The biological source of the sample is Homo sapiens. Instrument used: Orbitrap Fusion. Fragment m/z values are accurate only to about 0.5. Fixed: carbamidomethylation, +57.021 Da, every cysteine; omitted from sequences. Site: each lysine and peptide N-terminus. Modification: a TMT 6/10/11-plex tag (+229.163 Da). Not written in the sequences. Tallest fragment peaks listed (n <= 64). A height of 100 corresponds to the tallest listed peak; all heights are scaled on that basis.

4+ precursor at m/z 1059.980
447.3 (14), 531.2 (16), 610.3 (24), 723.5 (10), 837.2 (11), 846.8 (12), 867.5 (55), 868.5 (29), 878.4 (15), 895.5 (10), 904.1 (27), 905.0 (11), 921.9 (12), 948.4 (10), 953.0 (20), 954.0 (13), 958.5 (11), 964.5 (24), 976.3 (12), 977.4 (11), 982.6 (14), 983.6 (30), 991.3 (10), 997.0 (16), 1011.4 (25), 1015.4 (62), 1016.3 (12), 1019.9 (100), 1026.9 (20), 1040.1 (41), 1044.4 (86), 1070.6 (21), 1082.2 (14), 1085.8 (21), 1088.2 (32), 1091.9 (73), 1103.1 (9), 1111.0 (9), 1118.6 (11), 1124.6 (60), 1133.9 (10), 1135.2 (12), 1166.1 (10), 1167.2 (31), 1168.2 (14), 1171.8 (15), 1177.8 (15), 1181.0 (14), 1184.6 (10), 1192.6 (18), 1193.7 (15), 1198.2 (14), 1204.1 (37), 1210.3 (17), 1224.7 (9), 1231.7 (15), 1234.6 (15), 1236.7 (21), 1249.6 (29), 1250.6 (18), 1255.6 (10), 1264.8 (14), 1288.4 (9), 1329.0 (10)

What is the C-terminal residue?
Lysine, i.e. K.

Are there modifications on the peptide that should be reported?
Yes; phosphorylation on S3 and oxidation on M15.

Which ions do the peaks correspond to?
[(447.3, "y2 +AK"), (610.3, "y3 +Y"), (723.5, "y4 +L"), (867.5, "y6 +GS"), (982.6, "y7 +D"), (1192.6, "y9 +PL"), (1249.6, "y10 +G"), (837.2, "y14²⁺"), (1167.2, "y20²⁺"), (1088.2, "y28³⁺"), (531.2, "b2 +WD"), (976.3, "b5 +S(ph)YD"), (895.5, "b12²⁺"), (1124.6, "b27³⁺"), (878.4, "b5-H3PO4"), (904.1, "b13-H3PO4²⁺"), (1070.6, "b16-H3PO4²⁺"), (1135.2, "b17-H3PO4²⁺"), (953.0, "b13²⁺ or y24³⁺"), (1224.7, "y21²⁺ or b18-H2O²⁺"), (1231.7, "y10-H2O or b31-H3PO4³⁺"), (868.5, "y6 iso1"), (1193.7, "y9 iso1"), (1250.6, "y10 iso1")]

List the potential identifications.
WDS(ph)YDNFSGHRDDGM(ox)EEVVGHTQGPLDGSLYAK [good] / WDSYDNFS(ph)GHRDDGM(ox)EEVVGHTQGPLDGSLYAK [speculative]

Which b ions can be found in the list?
b2, b5, b12 and b27.